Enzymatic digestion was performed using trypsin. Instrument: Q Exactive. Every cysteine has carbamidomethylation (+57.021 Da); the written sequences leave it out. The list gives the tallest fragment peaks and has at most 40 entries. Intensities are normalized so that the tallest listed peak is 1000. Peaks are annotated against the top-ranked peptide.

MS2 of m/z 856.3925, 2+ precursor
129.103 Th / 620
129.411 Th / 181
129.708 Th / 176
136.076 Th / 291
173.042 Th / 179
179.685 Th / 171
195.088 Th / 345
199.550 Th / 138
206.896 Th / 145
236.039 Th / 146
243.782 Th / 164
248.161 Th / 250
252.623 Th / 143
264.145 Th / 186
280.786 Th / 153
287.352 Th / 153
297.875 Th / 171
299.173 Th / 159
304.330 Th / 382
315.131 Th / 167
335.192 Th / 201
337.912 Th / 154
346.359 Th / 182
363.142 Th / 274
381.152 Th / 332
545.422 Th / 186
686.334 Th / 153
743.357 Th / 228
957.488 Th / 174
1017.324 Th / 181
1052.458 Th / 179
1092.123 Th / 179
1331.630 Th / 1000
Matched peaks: y2 at 248.161, y3 at 335.192, y7 at 743.357, y9 at 957.488, y13 at 1331.630, b3 at 381.152, y1-H2O at 129.103, b3-H2O at 363.142, b10-H2O at 1052.458, imm Y at 136.076
Candidates, best first:
1. NEHGSETTITSGYSTK - 0.90
Mods: none | Formula: C70H110N20O30 | Mass error: +0.5 ppm | Matched intensity: 46% | Bond coverage: 5 of 15 | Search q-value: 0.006 | Residues the ladder does not order: N1-H3, G4-T7, T8-I9, T10-Y13, T15-K16